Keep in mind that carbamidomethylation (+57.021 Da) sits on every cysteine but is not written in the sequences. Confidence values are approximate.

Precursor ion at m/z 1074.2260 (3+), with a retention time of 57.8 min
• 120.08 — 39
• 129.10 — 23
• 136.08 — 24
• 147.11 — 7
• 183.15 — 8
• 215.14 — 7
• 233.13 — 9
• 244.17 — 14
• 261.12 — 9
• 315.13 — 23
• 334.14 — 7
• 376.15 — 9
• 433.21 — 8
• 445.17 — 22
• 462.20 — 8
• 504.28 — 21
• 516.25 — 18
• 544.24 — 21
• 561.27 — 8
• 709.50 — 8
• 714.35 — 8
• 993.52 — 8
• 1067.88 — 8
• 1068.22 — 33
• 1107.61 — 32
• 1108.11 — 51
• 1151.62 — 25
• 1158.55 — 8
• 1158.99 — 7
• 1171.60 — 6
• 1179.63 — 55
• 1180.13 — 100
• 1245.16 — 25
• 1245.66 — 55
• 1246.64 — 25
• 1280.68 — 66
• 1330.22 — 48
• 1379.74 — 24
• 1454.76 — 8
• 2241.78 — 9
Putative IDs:
1. QGEFVVAMGSPFALQNTITSGIVSSAQRPAR at M+1 - tentative, 60%
Identified fragments: y23(2+) isotope (1180.13), y25(2+) (1280.68), y23(2+) (1179.63), y24(2+) isotope (1245.66), y21(2+) isotope (1108.11), y26(2+) (1330.22), imm(F) (120.08), precursor-17(3+) (1068.22), y21(2+) (1107.61), y24(2+) (1245.16), y27(2+) (1379.74), b3 (315.13), b4-17 (445.17), b5-17 (544.24), precursor-18(3+) (1067.88), GEFV internal (433.21), b4 (462.20), b5 (561.27), b7-17 (714.35), GEF internal (334.14), TI internal (215.14)

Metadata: The sample was prepared from Homo sapiens. Enzyme: trypsin. The fragments were produced by HCD.